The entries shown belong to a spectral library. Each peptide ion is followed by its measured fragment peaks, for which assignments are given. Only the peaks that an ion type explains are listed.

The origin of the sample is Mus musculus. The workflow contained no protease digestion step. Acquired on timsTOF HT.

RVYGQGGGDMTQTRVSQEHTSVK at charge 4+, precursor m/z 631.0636
256.174 16 b2
359.690 16 b7^2+
391.247 13 a3
419.241 32 b3
434.263 15 y4
437.199 10 b9-17^2+
445.708 16 b9^2+
476.261 76 b4
500.938 9 y13^3+
544.606 9 y14^3+
544.945 14 y14^3+ isotope
585.817 16 y10^2+
601.962 37 y16^3+
604.323 81 b5
626.806 45 parent-17^4+
627.055 64 parent-17^4+ isotope
636.340 39 y11^2+
644.321 8 b6-17
661.347 43 b6
691.371 11 y12-18^2+
700.370 64 y6
718.369 20 b7
750.896 100 y13^2+
775.384 12 b8
816.417 64 y14^2+
873.389 15 b9-17
873.928 30 y15^2+
874.424 62 y15^2+ isotope
890.413 30 b9
902.439 49 y16^2+
922.433 9 y17-17^2+
930.950 13 y17^2+
959.460 80 y18^2+
1021.451 10 b10
Match probability: 99%

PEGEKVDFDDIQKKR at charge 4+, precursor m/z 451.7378
235.107 11 int DF-28
263.103 7 int DF
303.212 41 y2
336.730 36 y5^2+
369.176 6 b7-18^2+
378.130 8 int DFD
378.184 6 b7^2+
385.174 7 a4
394.244 21 y6^2+
413.165 13 b4
431.309 79 y3
443.240 8 y7-17^2+
447.484 25 parent-17^4+
464.596 9 y11^3+
493.158 14 int DFDD
516.779 14 y8-17^2+
525.291 41 y8^2+
526.618 44 y13^3+
541.263 35 b5
542.341 24 y4-17
557.742 12 b10-18^2+
559.370 91 y4
566.744 37 b10^2+
569.628 46 y14^3+
574.289 16 y9-17^2+
582.806 100 y9^2+
632.341 35 y10^2+
640.334 7 b6
672.453 12 y5
696.393 12 y11^2+
787.477 23 y6
902.510 28 y7
1132.472 6 b10
Match probability: 99%

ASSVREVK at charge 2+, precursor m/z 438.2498
246.180 7 y2
359.215 12 y6^2+
393.731 8 y7-18^2+
402.732 62 y7^2+
429.249 9 parent-18^2+
472.253 18 int SVRE
501.277 17 b5
514.297 13 y4-17
531.328 15 y4
602.326 44 a6
613.284 7 b6-17
630.323 35 b6
630.396 27 y5
699.411 11 y6-18
701.391 29 a7
717.426 100 y6
729.389 36 b7
786.451 12 y7-18
787.445 8 y7-17
804.458 84 y7
Match probability: 99%